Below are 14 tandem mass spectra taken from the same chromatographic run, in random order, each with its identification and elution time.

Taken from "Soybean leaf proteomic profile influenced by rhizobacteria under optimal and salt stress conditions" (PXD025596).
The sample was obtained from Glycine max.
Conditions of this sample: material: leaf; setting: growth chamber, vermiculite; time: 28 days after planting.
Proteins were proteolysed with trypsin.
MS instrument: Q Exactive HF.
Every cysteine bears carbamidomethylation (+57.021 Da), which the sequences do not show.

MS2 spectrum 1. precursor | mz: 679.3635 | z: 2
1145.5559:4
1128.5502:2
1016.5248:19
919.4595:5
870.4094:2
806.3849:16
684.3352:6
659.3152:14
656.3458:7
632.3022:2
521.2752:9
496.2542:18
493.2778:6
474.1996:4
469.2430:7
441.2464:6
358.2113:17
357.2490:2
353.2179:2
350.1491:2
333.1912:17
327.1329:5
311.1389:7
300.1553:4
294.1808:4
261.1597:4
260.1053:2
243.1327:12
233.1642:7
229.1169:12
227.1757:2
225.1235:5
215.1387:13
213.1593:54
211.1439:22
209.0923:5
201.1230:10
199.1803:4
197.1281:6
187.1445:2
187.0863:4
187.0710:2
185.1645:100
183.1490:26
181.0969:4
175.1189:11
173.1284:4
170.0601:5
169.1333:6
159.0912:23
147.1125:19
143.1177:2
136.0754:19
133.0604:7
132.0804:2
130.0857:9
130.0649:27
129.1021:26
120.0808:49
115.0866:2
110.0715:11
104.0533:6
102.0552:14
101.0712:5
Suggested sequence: VLEPLFYYWK [near certain]
Interpreted peaks: y_1 at 147.11, y_2 at 333.19, y_3 at 496.25, y_4 at 659.32, y_5 at 806.38, y_7 at 1016.52, y_8 at 1145.56, b_2 at 213.16, y_1-H2O at 129.10, y_1-NH3 at 130.09, a_2 at 185.16, internal PL-CO at 183.15, internal PL at 211.14, internal LE-CO at 215.14, internal LE-H2O at 225.12, internal LF-CO at 233.16, internal LE at 243.13, internal LF at 261.16, internal FY at 311.14, internal YY at 327.13, internal YW at 350.15, internal PLF at 358.21, internal FYY at 474.20, internal PLFY at 521.28, internal PLFYY at 684.34, immonium E at 102.06, immonium F at 120.08, immonium Y at 136.08, immonium W at 159.09
Retention time: 122.2 min

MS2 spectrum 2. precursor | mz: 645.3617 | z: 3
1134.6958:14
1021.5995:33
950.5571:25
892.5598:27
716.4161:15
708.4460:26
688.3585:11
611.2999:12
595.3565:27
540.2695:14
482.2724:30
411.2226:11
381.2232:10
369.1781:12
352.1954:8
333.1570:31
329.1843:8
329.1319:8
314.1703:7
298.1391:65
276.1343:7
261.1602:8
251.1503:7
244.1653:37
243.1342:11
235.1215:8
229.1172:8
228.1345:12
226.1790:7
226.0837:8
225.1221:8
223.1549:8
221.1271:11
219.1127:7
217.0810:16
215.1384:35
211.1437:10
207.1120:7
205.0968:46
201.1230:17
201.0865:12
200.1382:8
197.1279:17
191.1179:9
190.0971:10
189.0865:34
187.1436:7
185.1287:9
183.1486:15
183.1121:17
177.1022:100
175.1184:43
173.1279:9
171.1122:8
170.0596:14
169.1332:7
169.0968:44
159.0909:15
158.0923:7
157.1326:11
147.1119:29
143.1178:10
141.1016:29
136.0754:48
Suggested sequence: GFQVAPAELEALLLTHPK [near certain]
Interpreted peaks: y_1 at 147.11, y_2 at 244.17, y_3 at 381.22, y_3++ at 191.12, y_4 at 482.27, y_5 at 595.36, y_6 at 708.45, y_8 at 892.56, y_9 at 1021.60, y_10 at 1134.70, y_13++ at 716.42, b_2 at 205.10, b_3 at 333.16, a_2 at 177.10, internal PAE at 298.14, internal AEL at 314.17, internal LTH at 352.20, internal APAE at 369.18, internal PAEL at 411.22, internal PAELE at 540.27, internal PAELEA at 611.30
Retention time: 124.2 min

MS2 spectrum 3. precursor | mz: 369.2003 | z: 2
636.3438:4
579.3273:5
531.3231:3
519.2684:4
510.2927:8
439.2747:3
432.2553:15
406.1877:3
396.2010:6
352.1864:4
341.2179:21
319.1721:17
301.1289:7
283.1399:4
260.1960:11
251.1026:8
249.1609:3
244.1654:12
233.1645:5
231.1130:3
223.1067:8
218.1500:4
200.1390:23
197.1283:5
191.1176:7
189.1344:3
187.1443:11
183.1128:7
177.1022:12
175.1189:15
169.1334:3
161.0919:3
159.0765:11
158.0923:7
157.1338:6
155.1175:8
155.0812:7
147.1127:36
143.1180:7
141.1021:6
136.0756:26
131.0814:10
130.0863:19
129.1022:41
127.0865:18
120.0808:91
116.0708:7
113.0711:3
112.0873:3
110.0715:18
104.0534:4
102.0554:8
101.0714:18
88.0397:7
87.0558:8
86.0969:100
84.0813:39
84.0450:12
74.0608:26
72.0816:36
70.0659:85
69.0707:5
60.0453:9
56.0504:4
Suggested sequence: TGFLGSR [very likely]
Interpreted peaks: y_1 at 175.12, y_3 at 319.17, y_4 at 432.26, y_5 at 579.33, y_6 at 636.34, b_2 at 159.08, y_1-NH3 at 158.09, a_1 at 74.06, a_2 at 131.08, immonium S at 60.05, immonium L/I at 86.10, immonium R-NH3 at 112.09, immonium F at 120.08
Retention time: 54.7 min

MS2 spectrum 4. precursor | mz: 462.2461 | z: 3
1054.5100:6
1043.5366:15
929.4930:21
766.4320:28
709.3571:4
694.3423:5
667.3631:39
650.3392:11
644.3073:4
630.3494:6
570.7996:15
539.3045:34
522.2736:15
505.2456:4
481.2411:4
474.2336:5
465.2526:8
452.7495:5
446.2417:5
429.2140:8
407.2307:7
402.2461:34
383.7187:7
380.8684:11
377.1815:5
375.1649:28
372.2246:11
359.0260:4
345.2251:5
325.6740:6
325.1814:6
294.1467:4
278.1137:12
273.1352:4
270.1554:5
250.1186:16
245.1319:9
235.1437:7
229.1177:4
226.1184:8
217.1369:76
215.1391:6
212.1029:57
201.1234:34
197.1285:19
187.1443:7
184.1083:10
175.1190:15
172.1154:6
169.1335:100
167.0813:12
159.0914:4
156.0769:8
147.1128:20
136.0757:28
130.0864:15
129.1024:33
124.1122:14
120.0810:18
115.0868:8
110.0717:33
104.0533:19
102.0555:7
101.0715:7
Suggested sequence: IMPNYVQHGGLR [very likely]
Interpreted peaks: y_1 at 175.12, y_3 at 345.23, y_4 at 402.25, y_5 at 539.30, y_5++ at 270.16, y_6 at 667.36, y_7 at 766.43, y_7++ at 383.72, y_8 at 929.49, y_8++ at 465.25, y_9 at 1043.54, y_9++ at 522.27, y_10++ at 570.80, y_10+++ at 380.87, b_2 at 245.13, y_6-NH3 at 650.34, y_6-NH3++ at 325.67, a_2 at 217.14, internal PN-CO at 184.11, internal PN at 212.10, internal NY-CO at 250.12, internal NY at 278.11, internal PNY at 375.16, internal NYV at 377.18, internal PNYV at 474.23, immonium Q at 101.07, immonium M at 104.05, immonium H at 110.07, immonium Y at 136.08
Retention time: 65.4 min

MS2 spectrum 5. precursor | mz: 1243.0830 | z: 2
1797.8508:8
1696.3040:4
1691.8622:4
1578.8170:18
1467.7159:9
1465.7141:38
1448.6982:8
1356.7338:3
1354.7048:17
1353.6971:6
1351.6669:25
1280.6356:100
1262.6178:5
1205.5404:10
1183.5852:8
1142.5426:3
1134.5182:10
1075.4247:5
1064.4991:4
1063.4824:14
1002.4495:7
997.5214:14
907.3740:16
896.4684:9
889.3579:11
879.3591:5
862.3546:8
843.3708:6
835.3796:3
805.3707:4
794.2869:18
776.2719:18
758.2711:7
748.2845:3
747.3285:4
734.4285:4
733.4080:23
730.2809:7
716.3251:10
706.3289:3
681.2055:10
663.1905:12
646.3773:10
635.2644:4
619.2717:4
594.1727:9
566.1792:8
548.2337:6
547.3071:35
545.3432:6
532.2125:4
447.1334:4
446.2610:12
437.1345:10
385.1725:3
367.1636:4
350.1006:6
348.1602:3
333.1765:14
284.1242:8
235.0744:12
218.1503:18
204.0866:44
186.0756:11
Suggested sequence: ISM[+15.9949]SDEDLLNAPGETYSVTLDAK [near certain]
Interpreted peaks: y_2 at 218.15, y_3 at 333.18, y_4 at 446.26, y_5 at 547.31, y_6 at 646.38, y_7 at 733.41, y_8 at 896.47, y_9 at 997.52, y_11 at 1183.59, y_12 at 1280.64, y_13 at 1351.67, y_14 at 1465.71, y_15 at 1578.82, y_16 at 1691.86, b_3 at 348.16, b_7 at 794.29, b_8 at 907.37, b_11 at 1205.54, y_12-H2O at 1262.62, y_14-NH3 at 1448.70, b_5-H2O at 532.21, b_7-H2O at 776.27, b_8-CH4SO at 843.37, b_8-H2O at 889.36, b_9-H2O at 1002.45, internal SM[+15.9949] at 235.07, internal PGE at 284.12, internal M[+15.9949]SD at 350.10, internal PGET at 385.17, internal SM[+15.9949]SD at 437.13, internal SDED at 447.13, internal PGETY at 548.23, internal PGETYS at 635.26
Retention time: 103.4 min

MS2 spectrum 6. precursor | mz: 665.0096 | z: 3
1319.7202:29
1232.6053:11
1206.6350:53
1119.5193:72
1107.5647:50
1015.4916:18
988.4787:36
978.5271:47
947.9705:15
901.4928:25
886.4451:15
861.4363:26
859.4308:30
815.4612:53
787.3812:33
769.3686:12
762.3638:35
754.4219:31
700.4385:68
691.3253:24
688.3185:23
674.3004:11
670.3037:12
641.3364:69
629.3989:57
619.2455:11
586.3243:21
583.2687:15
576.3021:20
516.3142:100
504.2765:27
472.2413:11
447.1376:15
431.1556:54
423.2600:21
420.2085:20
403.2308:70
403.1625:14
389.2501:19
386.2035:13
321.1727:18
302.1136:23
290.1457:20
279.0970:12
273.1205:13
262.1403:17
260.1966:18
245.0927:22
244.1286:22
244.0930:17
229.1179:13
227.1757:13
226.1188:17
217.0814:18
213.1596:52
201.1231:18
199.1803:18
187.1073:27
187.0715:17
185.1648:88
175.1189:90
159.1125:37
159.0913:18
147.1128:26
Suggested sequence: VSEDDKLVEYDALLLDR [near certain]
Interpreted peaks: y_1 at 175.12, y_2 at 290.15, y_3 at 403.23, y_4 at 516.31, y_5 at 629.40, y_6 at 700.44, y_7 at 815.46, y_8 at 978.53, y_9 at 1107.56, y_10 at 1206.64, y_11 at 1319.72, b_2 at 187.11, b_6 at 674.30, b_7 at 787.38, b_8 at 886.45, b_9 at 1015.49, y_2-NH3 at 273.12, y_3-NH3 at 386.20, b_7-H2O at 769.37, a_2 at 159.11, internal LV-CO at 185.16, internal DA at 187.07, internal LL-CO at 199.18, internal VE-CO at 201.12, internal LV at 213.16, internal SE at 217.08, internal LL at 227.18, internal VE at 229.12, internal DK at 244.13, internal YD at 279.10, internal SEDD at 447.14, internal DDKL at 472.24
Retention time: 107.4 min

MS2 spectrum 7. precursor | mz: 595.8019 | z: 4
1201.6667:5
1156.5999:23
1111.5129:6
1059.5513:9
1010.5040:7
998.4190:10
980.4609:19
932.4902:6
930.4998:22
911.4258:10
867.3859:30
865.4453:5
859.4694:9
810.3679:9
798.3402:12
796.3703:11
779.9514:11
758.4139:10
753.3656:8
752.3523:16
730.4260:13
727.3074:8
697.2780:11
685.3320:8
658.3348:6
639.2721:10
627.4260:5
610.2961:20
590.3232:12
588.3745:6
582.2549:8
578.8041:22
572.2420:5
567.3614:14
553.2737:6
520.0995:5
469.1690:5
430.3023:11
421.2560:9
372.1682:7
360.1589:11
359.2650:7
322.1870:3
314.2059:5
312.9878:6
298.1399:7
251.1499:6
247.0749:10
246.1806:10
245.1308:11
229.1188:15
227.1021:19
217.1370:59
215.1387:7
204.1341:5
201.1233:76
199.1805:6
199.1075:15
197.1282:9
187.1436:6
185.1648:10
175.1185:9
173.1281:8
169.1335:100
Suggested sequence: LMDIDSEHLGIPEAEYHAIVK [near certain]
Interpreted peaks: y_2 at 246.18, y_3 at 359.27, y_4 at 430.30, y_5 at 567.36, y_6 at 730.43, y_7 at 859.47, y_8 at 930.50, y_9 at 1059.55, y_10 at 1156.60, y_10++ at 578.80, b_2 at 245.13, b_3 at 360.16, b_10 at 1111.51, b_14-H2O++ at 752.35, a_2 at 217.14, internal PEA at 298.14, internal HAI at 322.19, internal YHA at 372.17, internal HLGI at 421.26, internal DSEH at 469.17, internal PEAEYH at 727.31
Retention time: 105.4 min

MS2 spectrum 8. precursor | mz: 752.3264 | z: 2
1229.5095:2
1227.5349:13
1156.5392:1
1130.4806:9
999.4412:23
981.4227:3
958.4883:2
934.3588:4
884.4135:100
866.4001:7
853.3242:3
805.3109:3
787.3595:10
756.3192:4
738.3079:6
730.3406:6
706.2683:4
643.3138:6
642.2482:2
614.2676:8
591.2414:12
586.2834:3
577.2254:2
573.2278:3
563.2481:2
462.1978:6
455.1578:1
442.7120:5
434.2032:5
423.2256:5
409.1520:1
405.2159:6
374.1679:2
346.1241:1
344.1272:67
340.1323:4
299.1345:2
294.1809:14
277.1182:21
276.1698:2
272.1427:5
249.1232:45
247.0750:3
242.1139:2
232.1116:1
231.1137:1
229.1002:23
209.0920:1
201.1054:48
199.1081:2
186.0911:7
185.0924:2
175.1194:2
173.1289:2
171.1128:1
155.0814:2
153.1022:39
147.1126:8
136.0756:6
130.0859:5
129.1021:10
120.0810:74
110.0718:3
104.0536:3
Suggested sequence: FEPMDPGSGYEFK [near certain]
Interpreted peaks: y_1 at 147.11, y_2 at 294.18, y_3 at 423.23, y_4 at 586.28, y_5 at 643.31, y_6 at 730.34, y_7 at 787.36, y_8 at 884.41, y_8++ at 442.71, y_9 at 999.44, y_10 at 1130.48, y_11 at 1227.53, y_11++ at 614.27, b_2 at 277.12, b_3 at 374.17, y_1-H2O at 129.10, y_1-NH3 at 130.09, y_2-H2O at 276.17, y_3-H2O at 405.22, y_8-H2O at 866.40, y_9-H2O at 981.42, a_2 at 249.12, internal PG at 155.08, internal PM-CO at 201.11, internal PM at 229.10, internal PGS at 242.11, internal MD at 247.08, internal PGSG at 299.13, internal PMD at 344.13, internal PGSGY at 462.20, internal PGSGYE at 591.24, immonium M at 104.05, immonium F at 120.08, immonium Y at 136.08
Retention time: 90.9 min

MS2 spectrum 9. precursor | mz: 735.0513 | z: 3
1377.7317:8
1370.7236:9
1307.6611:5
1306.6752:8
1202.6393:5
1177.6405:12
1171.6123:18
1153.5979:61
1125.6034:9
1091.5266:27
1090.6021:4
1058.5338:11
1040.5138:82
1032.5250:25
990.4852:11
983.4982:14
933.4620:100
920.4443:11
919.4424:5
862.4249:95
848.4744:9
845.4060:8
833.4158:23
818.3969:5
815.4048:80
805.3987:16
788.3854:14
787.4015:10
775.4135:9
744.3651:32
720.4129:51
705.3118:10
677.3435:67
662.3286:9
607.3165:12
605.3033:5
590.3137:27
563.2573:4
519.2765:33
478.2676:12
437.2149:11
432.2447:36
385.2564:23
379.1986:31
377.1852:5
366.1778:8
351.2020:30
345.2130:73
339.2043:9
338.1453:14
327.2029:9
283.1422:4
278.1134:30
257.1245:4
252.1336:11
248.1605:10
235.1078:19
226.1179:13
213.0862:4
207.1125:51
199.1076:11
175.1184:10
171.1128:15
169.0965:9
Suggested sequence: EPAVVEHAPAGLVAGQSASSPTK [near certain]
Interpreted peaks: y_2 at 248.16, y_3 at 345.21, y_4 at 432.24, y_5 at 519.28, y_6 at 590.31, y_7 at 677.34, y_8 at 805.40, y_9 at 862.42, y_10 at 933.46, y_11 at 1032.53, y_13 at 1202.64, y_15 at 1370.72, b_8 at 833.42, b_11 at 1058.53, b_12 at 1171.61, y_3-H2O at 327.20, y_8-H2O at 787.40, y_8-NH3 at 788.39, y_9-NH3 at 845.41, b_4-H2O at 379.20, b_5-H2O at 478.27, b_7-H2O at 744.37, b_8-H2O at 815.40, b_10-H2O at 983.50, b_11-H2O at 1040.51, b_12-H2O at 1153.60, a_2 at 199.11, internal PA at 169.10, internal AV at 171.11, internal PAG at 226.12, internal AGQ at 257.12, internal EHA at 338.15, internal PAGL at 339.20, internal VEH at 366.18, internal VEHA at 437.21
Retention time: 73.6 min

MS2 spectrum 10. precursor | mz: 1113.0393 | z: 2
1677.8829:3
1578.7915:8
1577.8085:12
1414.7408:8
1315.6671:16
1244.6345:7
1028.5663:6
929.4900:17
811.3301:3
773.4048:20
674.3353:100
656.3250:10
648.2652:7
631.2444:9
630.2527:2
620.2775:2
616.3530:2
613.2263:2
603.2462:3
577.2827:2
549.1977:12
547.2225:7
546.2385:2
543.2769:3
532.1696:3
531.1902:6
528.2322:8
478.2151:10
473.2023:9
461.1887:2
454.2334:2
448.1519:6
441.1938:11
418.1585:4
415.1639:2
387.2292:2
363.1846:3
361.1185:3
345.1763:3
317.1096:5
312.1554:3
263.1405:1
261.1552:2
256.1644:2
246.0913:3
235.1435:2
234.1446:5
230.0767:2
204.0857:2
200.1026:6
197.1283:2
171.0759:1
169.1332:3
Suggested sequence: TSDNMVYVASEVGVVPVDESK [near certain]
Interpreted peaks: y_2 at 234.14, y_3 at 363.18, y_4 at 478.22, y_5 at 577.28, y_6 at 674.34, y_7 at 773.40, y_9 at 929.49, y_10 at 1028.57, y_12 at 1244.63, y_13 at 1315.67, y_14 at 1414.74, y_15 at 1577.81, b_4 at 418.16, b_5 at 549.20, b_6 at 648.27, b_7 at 811.33, y_3-H2O at 345.18, y_4-NH3 at 461.19, y_6-H2O at 656.33, b_2-H2O at 171.08, b_5-H2O at 531.19, b_5-NH3 at 532.17, b_6-H2O at 630.25, b_6-NH3 at 631.24, internal VP-CO at 169.13, internal VP at 197.13, internal DN at 230.08, internal VY-CO at 235.14, internal NM at 246.09, internal VGV at 256.16, internal VY at 263.14, internal PVD at 312.16, internal SDN at 317.11, internal DNM at 361.12, internal SDNM at 448.15, internal PVDES at 528.23
Retention time: 103.1 min

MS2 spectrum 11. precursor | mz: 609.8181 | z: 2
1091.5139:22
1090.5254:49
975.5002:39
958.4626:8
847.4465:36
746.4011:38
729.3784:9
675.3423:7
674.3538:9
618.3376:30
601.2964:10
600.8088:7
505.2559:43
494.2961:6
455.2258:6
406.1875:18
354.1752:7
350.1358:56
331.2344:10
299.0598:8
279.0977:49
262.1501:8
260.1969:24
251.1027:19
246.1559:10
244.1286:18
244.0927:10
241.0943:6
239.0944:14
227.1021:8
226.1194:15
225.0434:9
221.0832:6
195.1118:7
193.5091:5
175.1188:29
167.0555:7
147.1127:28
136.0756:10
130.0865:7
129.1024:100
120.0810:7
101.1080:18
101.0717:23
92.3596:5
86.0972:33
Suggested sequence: KDQTQIVCAR [near certain]
Interpreted peaks: y_1 at 175.12, y_2 at 246.16, y_3 at 406.19, y_4 at 505.26, y_5 at 618.34, y_6 at 746.40, y_7 at 847.45, y_8 at 975.50, y_9 at 1090.53, b_2 at 244.13, b_5 at 601.30, y_6-NH3 at 729.38, b_2-H2O at 226.12, b_2-NH3 at 227.10, b_3-H2O at 354.18, b_4-H2O at 455.23, a_1 at 101.11, parent-H2O++ at 600.81, internal DQ at 244.09, immonium L/I at 86.10, immonium Q at 101.07
Retention time: 40.8 min

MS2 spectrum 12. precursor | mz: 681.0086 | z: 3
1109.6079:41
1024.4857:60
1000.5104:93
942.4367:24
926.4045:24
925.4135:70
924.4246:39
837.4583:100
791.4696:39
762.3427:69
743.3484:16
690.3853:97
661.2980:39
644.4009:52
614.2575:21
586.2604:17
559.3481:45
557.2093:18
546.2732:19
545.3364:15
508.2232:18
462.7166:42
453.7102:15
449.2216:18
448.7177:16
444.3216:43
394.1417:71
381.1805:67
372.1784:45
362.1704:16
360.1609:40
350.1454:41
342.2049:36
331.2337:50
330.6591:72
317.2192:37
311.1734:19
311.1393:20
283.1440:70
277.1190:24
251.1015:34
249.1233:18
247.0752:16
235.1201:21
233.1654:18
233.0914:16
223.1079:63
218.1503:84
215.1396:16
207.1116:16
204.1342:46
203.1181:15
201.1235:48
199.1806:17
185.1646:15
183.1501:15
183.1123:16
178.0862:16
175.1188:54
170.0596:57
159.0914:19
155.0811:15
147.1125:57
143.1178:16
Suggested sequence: QTVPHDTYVYFMDLLAK [near certain]
Interpreted peaks: y_1 at 147.11, y_2 at 218.15, y_3 at 331.23, y_4 at 444.32, y_5 at 559.35, y_6 at 690.39, y_7 at 837.46, y_8 at 1000.51, b_8 at 942.44, y_2-NH3 at 201.12, b_3-H2O at 311.17, b_5-NH3 at 546.27, b_6-NH3 at 661.30, b_6-H2O++ at 330.66, b_7-NH3 at 762.34, b_7-H2O++ at 381.18, b_8-H2O at 924.42, b_8-NH3 at 925.41, b_8-H2O++ at 462.72, b_9-NH3 at 1024.49, internal PH at 235.12, internal MD at 247.08, internal YF-CO at 283.14, internal YF at 311.14, internal DLL at 342.20, internal PHD at 350.15, internal MDL at 360.16, internal FMD at 394.14, internal YFMD at 557.21, internal PHDTY at 614.26
Retention time: 124.1 min

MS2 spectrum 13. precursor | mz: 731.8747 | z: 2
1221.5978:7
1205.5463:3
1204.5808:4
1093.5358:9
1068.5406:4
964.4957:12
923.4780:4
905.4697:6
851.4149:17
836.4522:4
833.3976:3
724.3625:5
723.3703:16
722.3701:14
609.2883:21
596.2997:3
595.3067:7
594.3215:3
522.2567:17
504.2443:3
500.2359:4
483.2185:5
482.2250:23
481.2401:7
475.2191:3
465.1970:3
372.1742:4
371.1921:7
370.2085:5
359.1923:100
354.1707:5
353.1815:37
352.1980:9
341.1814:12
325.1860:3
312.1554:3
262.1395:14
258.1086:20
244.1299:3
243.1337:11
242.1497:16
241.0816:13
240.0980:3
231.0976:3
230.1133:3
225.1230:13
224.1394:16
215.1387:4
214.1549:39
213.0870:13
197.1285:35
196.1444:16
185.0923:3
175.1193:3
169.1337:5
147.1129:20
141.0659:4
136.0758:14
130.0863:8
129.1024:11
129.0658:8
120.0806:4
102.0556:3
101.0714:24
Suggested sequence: QLQELEISYPDK [near certain]
Interpreted peaks: y_1 at 147.11, y_2 at 262.14, y_3 at 359.19, y_4 at 522.26, y_5 at 609.29, y_6 at 722.37, y_7 at 851.41, y_8 at 964.50, y_9 at 1093.54, y_10 at 1221.60, b_2 at 242.15, b_3 at 370.21, y_1-H2O at 129.10, y_1-NH3 at 130.09, y_2-H2O at 244.13, y_3-H2O at 341.18, y_4-H2O at 504.24, y_7-H2O at 833.40, y_10-NH3 at 1204.58, b_2-H2O at 224.14, b_2-NH3 at 225.12, b_3-H2O at 352.20, b_3-NH3 at 353.18, b_4-H2O at 481.24, b_4-NH3 at 482.23, b_5-H2O at 594.32, b_5-NH3 at 595.31, b_7-H2O at 836.45, b_8-H2O at 923.48, a_1 at 101.07, a_2 at 214.15, internal PD-CO at 185.09, internal PD at 213.09, internal EL-CO at 215.14, internal QE-CO at 230.11, internal QE-H2O at 240.10, internal EL at 243.13, internal QE at 258.11, internal LQE at 371.19, internal ELE at 372.17, internal QELE at 500.24, immonium E at 102.06, immonium Y at 136.08
Retention time: 89.0 min

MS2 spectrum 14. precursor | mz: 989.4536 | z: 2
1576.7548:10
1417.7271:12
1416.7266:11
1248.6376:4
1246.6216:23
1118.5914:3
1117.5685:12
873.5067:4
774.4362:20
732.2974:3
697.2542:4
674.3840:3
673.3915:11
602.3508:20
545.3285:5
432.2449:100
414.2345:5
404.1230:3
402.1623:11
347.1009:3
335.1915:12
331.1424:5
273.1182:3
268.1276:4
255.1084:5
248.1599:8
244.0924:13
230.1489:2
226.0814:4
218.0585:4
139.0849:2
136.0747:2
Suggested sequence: GTNECGIEEDVTAGLPSTK [near certain]
Interpreted peaks: y_2 at 248.16, y_3 at 335.19, y_4 at 432.24, y_5 at 545.33, y_6 at 602.35, y_7 at 673.39, y_8 at 774.44, y_9 at 873.51, y_11 at 1117.57, y_12 at 1246.62, y_14 at 1416.73, y_15 at 1576.75, b_3 at 273.12, b_4 at 402.16, b_7 at 732.30, y_2-H2O at 230.15, y_4-H2O at 414.23, b_3-H2O at 255.11, internal CG at 218.06, internal NE-H2O at 226.08, internal NE at 244.09, internal CGI at 331.14, internal ECG at 347.10, internal NEC at 404.12, y_14 isotope at 1417.73
Retention time: 91.2 min